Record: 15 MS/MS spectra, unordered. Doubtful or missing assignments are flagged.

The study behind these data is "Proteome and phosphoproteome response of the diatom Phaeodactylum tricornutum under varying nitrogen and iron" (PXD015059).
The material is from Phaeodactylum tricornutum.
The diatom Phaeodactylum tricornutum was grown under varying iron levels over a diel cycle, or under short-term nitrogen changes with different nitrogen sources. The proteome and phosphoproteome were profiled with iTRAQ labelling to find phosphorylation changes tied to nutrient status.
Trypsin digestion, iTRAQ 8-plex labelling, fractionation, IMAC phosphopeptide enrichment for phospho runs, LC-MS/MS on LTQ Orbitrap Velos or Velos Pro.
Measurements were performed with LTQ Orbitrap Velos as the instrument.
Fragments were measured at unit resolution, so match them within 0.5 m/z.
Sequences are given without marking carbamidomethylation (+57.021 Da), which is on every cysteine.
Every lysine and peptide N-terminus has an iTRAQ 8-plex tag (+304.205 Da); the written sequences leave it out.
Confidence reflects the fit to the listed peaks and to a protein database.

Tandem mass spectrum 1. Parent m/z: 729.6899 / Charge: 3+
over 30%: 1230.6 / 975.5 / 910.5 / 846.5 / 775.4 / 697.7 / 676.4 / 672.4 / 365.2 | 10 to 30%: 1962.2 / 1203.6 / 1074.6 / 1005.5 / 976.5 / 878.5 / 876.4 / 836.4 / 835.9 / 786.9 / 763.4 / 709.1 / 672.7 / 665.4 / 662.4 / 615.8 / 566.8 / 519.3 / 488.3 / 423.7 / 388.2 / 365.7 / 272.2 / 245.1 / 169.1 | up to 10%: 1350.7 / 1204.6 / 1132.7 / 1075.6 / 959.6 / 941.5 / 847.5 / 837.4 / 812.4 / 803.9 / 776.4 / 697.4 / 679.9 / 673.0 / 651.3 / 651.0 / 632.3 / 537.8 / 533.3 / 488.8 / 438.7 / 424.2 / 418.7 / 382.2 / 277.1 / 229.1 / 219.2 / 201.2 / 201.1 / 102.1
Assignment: FEQQFEDLDVKT[Phospho]
Chance of being right: 0.99
Mods: phosphorylation on T12; Chemical formula: C81[13C]14H148N21[15N]2O33P; Precursor error: -12.8 ppm; Matched intensity: 19%
Peak labels: y1-98 at 102.1, y4(2+) at 423.7, y6-98(2+) at 488.8, y6(2+) at 537.8, y2 at 632.3, b8-18(2+) at 662.4, p-98(3+) at 697.4, y10(2+) at 803.9, y4 at 846.5, y4+i at 847.5, y5-18 at 941.5, y5 at 959.6, y6 at 1074.6, y6+i at 1075.6, y7 at 1203.6, y7+i at 1204.6, y8 at 1350.7

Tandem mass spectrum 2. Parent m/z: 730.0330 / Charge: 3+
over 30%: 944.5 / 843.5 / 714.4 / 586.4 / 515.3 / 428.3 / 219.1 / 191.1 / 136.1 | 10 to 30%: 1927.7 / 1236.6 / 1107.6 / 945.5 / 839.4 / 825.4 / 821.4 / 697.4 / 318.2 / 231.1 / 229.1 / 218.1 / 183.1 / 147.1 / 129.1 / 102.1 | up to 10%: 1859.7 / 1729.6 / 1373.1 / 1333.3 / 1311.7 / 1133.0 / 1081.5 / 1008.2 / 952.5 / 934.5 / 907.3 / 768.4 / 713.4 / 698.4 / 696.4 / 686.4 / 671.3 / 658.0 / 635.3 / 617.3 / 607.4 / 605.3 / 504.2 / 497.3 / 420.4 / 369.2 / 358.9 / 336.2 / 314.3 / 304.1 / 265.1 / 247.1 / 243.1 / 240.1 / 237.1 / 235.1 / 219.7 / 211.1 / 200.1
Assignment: Y[Phospho]GYALETY[Phospho]RKR
Chance of being right: 0.45
Lower-ranked matches: Y[Phospho]GYALET[Phospho]YRKR (0.45)
Peak labels for the first candidate: imm Y at 136.1, y2(2+) at 304.1, b4(2+) at 420.4, y4(2+) at 504.2, b2 at 605.3, y2 at 607.4, b8(2+) at 713.4, b3 at 768.4, b4-18 or y10(2+) at 821.4, b4 at 839.4, b5-18 at 934.5, b5 at 952.5, b6 at 1081.5, y5 at 1107.6, y6 at 1236.6

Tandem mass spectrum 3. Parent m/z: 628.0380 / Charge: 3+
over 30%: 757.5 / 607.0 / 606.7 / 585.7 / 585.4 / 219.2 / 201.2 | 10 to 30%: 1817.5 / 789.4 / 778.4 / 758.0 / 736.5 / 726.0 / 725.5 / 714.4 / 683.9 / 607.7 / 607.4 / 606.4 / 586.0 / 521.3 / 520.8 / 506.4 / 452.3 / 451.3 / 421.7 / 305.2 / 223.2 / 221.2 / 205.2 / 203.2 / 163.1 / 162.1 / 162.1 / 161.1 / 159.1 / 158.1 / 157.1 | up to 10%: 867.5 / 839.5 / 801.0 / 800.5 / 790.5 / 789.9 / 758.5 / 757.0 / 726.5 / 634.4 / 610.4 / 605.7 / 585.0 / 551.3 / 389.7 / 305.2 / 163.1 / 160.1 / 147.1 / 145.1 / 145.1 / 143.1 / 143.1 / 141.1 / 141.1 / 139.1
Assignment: unidentified

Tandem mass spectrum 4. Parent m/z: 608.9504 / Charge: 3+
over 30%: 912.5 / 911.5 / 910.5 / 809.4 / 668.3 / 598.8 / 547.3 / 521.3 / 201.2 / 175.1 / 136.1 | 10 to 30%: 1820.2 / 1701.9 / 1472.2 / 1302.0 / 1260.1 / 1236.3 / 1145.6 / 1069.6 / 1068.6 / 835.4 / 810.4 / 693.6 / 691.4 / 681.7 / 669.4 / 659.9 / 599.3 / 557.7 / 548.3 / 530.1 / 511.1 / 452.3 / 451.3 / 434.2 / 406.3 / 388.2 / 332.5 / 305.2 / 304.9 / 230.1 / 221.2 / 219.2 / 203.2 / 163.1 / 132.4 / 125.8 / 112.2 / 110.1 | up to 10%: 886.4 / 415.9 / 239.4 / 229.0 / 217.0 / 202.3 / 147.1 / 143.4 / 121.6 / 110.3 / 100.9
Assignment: YY[Phospho]GM[Oxidation]TEDNK
Chance of being right: 0.85
Lower-ranked matches: Y[Phospho]YGM[Oxidation]TEDNK (0.10)
Mods: phosphorylation on Y2 and oxidation on M4; Chemical formula: C62[13C]14H118N17[15N]2O28PS; Precursor error: +1.7 ppm; Matched intensity: 31%
Peak labels for the first candidate: imm Y at 136.1, y1-17 at 434.2, y1 at 451.3, y2-18 at 547.3, y2-18+i at 548.3, y7(2+) at 557.7, y4 at 809.4, y4+i at 810.4, y5 at 910.5, b6 at 1145.6

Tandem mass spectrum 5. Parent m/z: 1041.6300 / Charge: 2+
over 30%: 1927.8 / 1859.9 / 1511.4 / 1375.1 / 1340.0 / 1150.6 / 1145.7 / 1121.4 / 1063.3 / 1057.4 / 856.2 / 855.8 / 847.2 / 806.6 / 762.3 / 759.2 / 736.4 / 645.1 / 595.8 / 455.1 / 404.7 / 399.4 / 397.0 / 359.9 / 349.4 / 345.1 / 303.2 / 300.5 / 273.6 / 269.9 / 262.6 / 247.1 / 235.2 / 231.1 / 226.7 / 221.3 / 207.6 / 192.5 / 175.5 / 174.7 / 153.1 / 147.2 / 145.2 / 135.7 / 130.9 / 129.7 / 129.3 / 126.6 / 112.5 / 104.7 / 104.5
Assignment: unassigned

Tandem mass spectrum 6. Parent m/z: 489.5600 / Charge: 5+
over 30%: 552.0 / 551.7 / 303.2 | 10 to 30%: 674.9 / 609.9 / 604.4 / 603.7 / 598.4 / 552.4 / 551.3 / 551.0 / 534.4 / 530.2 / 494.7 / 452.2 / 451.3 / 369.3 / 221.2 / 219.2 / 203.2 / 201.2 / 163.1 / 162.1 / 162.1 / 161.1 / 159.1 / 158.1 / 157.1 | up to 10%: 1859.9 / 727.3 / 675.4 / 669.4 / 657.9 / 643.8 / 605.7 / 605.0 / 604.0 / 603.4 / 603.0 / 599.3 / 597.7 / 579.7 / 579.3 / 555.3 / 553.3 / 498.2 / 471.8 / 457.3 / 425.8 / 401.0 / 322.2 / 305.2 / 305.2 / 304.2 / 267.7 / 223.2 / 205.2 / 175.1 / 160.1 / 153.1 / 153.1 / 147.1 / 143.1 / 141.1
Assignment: unassigned

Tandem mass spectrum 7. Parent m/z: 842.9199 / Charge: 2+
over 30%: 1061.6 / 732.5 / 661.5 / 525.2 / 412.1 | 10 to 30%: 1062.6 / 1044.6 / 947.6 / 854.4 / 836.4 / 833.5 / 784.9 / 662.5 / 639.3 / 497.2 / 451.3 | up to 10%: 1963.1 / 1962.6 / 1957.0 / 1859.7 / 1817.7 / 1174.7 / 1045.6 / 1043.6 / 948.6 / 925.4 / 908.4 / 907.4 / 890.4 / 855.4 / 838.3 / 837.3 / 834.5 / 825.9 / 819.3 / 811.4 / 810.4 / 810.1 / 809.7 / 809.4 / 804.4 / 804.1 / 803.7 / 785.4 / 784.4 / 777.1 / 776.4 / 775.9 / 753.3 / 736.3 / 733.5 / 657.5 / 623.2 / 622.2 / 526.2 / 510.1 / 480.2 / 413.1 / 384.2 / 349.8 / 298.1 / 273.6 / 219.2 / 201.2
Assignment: T[Phospho]HDGLPDNK
Chance of being right: 0.99
Mods: phosphorylation on T1; Chemical formula: C55[13C]14H114N19[15N]2O25P; Precursor error: -11.3 ppm; Matched intensity: 19%
Peak labels: y1 at 451.3, b2-98 at 525.2, b2-98+i at 526.2, b2 at 623.2, b5-98 at 810.4, p-18(2+) at 833.5, b6-98 at 907.4, y6 at 947.6, y6+i at 948.6, y7-18 at 1044.6

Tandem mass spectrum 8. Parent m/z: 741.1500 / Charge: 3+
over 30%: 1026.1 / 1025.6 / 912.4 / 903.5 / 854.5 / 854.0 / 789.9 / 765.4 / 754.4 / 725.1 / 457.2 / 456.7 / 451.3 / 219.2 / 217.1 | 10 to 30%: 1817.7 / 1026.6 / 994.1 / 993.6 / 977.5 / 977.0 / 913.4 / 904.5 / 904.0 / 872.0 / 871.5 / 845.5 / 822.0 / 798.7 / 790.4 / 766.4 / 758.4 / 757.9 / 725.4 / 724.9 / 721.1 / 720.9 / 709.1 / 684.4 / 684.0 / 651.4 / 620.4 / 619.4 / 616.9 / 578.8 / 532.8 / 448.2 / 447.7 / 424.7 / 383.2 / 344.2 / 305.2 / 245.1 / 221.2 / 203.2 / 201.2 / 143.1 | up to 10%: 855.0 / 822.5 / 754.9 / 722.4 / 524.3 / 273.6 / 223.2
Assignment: no peptide assigned

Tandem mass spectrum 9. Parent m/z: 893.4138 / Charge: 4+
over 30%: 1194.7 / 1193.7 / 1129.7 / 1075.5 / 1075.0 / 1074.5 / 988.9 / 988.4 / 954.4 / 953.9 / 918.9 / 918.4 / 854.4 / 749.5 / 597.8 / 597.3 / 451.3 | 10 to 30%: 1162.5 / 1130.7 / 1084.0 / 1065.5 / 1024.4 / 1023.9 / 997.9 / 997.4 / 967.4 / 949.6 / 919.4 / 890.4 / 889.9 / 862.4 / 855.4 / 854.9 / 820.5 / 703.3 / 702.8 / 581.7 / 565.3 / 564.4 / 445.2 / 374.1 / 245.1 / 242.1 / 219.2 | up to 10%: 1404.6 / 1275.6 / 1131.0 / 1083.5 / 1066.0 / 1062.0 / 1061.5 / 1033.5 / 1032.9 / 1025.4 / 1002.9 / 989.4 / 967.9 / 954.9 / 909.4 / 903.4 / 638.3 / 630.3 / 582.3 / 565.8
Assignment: unknown

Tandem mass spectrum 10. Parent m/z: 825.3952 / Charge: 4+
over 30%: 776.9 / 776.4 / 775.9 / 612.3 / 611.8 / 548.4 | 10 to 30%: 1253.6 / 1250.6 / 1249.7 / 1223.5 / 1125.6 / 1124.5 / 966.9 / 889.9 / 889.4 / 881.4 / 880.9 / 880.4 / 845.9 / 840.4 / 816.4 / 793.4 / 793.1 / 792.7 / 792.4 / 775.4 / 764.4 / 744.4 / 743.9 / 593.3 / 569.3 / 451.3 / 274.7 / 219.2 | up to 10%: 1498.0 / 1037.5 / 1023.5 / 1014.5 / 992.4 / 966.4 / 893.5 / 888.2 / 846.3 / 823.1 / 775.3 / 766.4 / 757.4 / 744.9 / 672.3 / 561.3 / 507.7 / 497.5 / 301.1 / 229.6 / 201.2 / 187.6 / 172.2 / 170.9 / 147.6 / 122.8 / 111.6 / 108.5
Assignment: unidentified

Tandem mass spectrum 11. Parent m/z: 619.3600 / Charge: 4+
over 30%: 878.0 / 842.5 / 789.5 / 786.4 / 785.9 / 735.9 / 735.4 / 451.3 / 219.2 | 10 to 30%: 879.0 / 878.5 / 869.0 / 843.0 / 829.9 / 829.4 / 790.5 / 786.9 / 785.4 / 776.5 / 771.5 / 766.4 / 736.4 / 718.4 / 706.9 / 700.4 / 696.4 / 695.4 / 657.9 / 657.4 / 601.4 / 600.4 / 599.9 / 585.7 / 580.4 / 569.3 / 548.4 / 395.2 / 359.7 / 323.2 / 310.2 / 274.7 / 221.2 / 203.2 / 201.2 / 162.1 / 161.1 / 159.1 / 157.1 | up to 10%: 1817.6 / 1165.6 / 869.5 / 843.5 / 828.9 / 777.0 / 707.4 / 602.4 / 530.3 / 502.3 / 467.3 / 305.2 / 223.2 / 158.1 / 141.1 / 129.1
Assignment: no peptide assigned

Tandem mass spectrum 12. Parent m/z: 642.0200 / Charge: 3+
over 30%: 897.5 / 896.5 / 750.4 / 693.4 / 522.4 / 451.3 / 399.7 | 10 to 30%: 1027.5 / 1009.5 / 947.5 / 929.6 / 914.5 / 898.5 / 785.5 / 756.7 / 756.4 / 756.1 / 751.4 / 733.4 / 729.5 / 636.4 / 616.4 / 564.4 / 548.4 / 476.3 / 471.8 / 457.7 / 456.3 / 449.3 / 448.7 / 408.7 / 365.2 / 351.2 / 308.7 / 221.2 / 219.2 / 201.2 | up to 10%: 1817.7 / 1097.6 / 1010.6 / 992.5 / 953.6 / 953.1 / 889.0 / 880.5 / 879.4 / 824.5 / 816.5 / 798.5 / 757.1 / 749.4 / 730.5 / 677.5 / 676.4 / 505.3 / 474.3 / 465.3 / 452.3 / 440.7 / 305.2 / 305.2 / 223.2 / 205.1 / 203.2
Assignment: SGAFCSIFWLK
Chance of being right: 0.99
Mods: only the fixed ones; Chemical formula: C77[13C]14H138N20[15N]2O21S; Precursor error: -8.1 ppm; Matched intensity: 49%
Peak labels: b6-18(2+) at 448.7, b2 at 449.3, y1 at 451.3, y1+i at 452.3, b6(2+) at 457.7, b7-18(2+) at 505.3, y2 at 564.4, p-18(3+) at 636.4, y9-18(2+) at 729.5, y3-17 at 733.4, y3 at 750.4, y3+i at 751.4, y4-18 at 879.4, y4-17 at 880.5, b6-18 at 896.5, y4 at 897.5, y4+i at 898.5, b6 at 914.5, b7-18 at 1009.5, b7 at 1027.5, y6 at 1097.6

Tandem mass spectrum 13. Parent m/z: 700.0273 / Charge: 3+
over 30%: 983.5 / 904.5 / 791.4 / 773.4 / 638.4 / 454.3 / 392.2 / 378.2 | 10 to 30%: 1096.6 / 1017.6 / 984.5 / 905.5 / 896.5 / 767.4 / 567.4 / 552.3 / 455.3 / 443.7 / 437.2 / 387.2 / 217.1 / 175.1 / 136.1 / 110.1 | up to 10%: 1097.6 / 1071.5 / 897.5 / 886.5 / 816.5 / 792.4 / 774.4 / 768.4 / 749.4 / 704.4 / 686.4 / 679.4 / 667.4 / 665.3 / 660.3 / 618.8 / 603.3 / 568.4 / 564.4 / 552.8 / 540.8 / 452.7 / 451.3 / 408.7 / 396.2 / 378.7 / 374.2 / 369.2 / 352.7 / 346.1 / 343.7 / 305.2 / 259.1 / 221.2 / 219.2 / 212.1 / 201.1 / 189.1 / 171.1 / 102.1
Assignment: IDTLS[Phospho]S[Phospho]LP[Oxidation]SPKR
Chance of being right: 0.45
Lower-ranked matches: IDT[Phospho]LS[Phospho]SLP[Oxidation]SPKR (0.25); IDT[Phospho]LSS[Phospho]LP[Oxidation]SPKR (0.25)
Peak labels for the first candidate: y1 at 175.1, y3(2+) at 352.7, b4(2+) at 374.2, y8(3+) at 451.3, y5(2+) at 452.7, y3-18 at 686.4, y3 at 704.4, y4-18 at 773.4, y4-18+i at 774.4, y4 at 791.4, y4+i at 792.4, b5-98 at 816.5, y5-18 or a5 at 886.5, b5-18 at 896.5, b5-18+i at 897.5, y5 at 904.5, y5+i at 905.5, b6-98 at 983.5, b6-98+i at 984.5, y6 at 1017.6, b7-98 at 1096.6, b7-98+i at 1097.6

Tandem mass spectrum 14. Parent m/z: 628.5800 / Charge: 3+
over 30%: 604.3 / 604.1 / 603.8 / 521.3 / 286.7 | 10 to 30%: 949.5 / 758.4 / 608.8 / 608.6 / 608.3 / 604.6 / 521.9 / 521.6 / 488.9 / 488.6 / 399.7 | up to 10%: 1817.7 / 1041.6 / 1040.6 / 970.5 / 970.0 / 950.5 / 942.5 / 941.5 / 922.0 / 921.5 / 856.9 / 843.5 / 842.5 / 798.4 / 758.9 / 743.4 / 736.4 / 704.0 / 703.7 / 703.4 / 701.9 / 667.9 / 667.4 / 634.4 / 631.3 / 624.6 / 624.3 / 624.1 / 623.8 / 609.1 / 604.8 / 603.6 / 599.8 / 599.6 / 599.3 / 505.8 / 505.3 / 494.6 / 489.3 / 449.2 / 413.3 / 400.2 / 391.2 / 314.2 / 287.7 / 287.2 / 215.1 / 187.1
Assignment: no peptide assigned

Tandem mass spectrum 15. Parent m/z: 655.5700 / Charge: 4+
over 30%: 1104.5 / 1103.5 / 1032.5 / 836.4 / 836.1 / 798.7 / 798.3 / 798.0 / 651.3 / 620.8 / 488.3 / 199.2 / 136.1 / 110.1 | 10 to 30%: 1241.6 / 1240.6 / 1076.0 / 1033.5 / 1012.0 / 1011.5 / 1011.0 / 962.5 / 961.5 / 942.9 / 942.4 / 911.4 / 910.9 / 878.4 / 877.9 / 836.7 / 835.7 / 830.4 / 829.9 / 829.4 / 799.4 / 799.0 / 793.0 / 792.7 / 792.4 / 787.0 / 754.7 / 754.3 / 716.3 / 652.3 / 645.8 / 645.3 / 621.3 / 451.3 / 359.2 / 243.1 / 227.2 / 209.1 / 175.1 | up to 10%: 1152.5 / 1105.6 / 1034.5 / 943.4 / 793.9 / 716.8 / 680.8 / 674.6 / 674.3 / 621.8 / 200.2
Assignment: RWAFPSNS[Phospho]TDLS[Phospho]GVWK
Chance of being right: 0.45
Lower-ranked matches: RWAFPS[Phospho]NSTDLS[Phospho]GVWK (0.30); RWAFPSNST[Phospho]DLS[Phospho]GVWK (0.20)
Peak labels for the first candidate: y1 at 451.3, y6-98(2+) at 488.3, y8(2+) at 645.3, p-18(4+) at 651.3, b9(2+) at 716.3, y11(2+) at 829.4, y12(2+) at 877.9, b6-17 at 1032.5, b6-17+i at 1033.5, b15-18(2+) at 1076.0